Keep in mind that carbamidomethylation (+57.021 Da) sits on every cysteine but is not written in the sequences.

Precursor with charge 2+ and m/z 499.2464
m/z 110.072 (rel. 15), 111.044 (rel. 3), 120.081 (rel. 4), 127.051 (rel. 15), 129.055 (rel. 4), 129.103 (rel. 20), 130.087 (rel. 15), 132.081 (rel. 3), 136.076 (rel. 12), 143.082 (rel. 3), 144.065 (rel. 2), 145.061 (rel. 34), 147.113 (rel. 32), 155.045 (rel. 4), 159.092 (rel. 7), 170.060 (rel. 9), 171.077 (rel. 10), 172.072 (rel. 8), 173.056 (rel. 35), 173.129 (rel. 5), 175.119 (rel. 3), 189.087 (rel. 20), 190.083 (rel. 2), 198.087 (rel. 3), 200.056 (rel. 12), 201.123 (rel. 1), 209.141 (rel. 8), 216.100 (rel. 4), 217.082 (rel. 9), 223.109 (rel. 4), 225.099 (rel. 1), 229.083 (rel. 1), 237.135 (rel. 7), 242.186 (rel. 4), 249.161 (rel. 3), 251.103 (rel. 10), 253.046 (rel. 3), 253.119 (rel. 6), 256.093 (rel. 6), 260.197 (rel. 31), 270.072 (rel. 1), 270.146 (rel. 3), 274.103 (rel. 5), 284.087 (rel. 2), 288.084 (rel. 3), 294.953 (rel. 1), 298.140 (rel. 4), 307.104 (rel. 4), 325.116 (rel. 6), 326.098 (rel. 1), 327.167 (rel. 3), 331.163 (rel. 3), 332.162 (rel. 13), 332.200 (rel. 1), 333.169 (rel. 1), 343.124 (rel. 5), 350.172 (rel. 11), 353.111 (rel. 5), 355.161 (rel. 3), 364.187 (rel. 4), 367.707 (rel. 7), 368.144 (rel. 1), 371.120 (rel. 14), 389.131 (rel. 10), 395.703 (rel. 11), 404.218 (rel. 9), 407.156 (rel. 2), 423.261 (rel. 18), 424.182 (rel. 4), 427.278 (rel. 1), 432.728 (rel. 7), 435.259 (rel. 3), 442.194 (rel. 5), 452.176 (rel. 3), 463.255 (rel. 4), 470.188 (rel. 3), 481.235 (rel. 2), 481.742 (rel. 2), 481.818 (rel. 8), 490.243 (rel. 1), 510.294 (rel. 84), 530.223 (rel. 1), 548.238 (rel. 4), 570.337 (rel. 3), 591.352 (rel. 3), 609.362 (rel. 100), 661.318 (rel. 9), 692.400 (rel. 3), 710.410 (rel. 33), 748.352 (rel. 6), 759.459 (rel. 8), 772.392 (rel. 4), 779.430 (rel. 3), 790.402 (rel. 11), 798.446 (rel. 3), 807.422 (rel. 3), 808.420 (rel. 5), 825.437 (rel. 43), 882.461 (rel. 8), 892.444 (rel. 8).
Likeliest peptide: DGN[Deamidated]TVSYLK
Conf.: almost certain, 99%
Modifications: deamidation on N3; Formula: C43H68N10O17; Matched intensity: 68%; Organism: Homo sapiens
Fragment ions: y1-H2O 129.10 | y1-NH3 130.09 | immonium Y 136.08 | a2 145.06 | y1 147.11 | b2-H2O 155.05 | b2 173.06 | int(TV-CO) 173.13 | int(N[Deamidated]T-CO) 189.09 | int(TV) 201.12 | int(N[Deamidated]T) 217.08 | int(SY-CO) 223.11 | y2-H2O 242.19 | int(SY) 251.10 | int(GN[Deamidated]T-H2O) 256.09 | y2 260.20 | b3-H2O 270.07 | int(GN[Deamidated]T) 274.10 | b3 288.08 | int(VSY-H2O) 332.16 | int(VSY) 350.17 | int(SYL) 364.19 | b4-H2O 371.12 | b4 389.13 | y7-H2O^2+ 404.22 | y3 423.26 | y8-H2O^2+ 432.73 | int(VSYL) 463.26 | b5-H2O 470.19 | parent-H2O^2+ 490.24 | y4 510.29 | y5-H2O 591.35 | y5 609.36 | y6-H2O 692.40 | y6 710.41 | y7-H2O 807.42 | y7 825.44 | y8 882.46

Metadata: In terms of species, the sample is from Homo sapiens. The protease here was trypsin. For these spectra the fragmentation method was HCD.